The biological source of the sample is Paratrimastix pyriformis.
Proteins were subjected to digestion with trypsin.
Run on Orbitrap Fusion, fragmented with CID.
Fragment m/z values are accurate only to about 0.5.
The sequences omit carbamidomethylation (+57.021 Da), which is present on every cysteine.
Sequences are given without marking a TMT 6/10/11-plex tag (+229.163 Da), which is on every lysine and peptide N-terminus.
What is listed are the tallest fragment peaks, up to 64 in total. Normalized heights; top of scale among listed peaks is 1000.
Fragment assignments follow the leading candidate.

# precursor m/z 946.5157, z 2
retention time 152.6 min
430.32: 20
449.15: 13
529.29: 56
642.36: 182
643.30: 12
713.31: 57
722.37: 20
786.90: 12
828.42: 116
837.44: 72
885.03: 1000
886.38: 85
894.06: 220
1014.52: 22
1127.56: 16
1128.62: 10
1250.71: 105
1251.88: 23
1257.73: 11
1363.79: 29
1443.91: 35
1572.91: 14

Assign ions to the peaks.
  430.32 b2
  449.15 y4
  529.29 b3
  642.36 b4
  643.30 b4 13C
  886.38 b6
  1250.71 y11
  1251.88 y11 13C
  1257.73 b9
  1363.79 y12
  1443.91 b11
  1572.91 b12

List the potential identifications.
1. SIVLPFNQESVETIS	very strong